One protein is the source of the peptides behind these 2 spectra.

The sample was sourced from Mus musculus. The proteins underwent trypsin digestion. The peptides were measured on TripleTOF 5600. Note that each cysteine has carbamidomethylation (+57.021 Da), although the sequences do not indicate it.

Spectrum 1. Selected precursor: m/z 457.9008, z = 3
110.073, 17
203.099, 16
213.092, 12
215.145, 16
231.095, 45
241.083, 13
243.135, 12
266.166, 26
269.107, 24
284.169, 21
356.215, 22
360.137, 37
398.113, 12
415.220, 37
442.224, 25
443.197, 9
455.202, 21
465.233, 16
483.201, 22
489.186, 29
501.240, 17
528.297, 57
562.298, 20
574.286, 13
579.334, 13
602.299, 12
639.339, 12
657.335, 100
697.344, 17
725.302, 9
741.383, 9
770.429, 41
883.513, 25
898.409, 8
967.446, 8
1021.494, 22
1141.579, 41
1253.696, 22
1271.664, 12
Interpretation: TEEELLEIMHK
Estimated probability: 0.99
Matched peaks: imm(H) (110.073), a2 (203.099), b2 (231.095), internal EL (243.135), internal MH (269.107), y2 (284.169), internal ELL (356.215), b3 (360.137), y3 (415.220), b4 (489.186), y4 (528.297), y9-18^2 (562.298), y5-18 (639.339), y5 (657.335), b6-18 (697.344), y6 (770.429), y7 (883.513), y9 (1141.579)

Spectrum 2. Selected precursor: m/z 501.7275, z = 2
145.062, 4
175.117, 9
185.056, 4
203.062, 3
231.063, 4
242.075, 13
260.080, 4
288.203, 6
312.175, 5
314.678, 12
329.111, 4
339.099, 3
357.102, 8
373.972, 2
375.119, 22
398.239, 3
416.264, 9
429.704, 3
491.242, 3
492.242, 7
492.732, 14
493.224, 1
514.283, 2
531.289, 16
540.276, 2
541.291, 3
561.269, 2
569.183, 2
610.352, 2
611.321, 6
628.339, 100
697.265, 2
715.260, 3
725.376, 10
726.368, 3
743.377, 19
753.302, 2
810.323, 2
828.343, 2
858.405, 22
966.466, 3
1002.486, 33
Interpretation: GSDDPDQIR
Estimated probability: 0.99
Matched peaks: b2 (145.062), y1 (175.117), internal DD (231.063), b3-18 (242.075), y2 (288.203), y5^2 (314.678), b4-18 (357.102), b4 (375.119), y3 (416.264), y7^2 (429.704), precursor-18^2 (492.732), precursor-17^2 (493.224), y4 (531.289), b6-18 (569.183), y5-17 (611.321), y5 (628.339), b7 (715.260), y6-18 (725.376), y6 (743.377), b8-18 (810.323), b8 (828.343), y7 (858.405)

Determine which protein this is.
Carboxylesterase 1F (Ces1f, Q91WU0).

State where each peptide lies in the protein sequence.
TEEELLEIMHK (289-299), GSDDPDQIR (404-412).

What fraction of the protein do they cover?
20/561 residues (4%).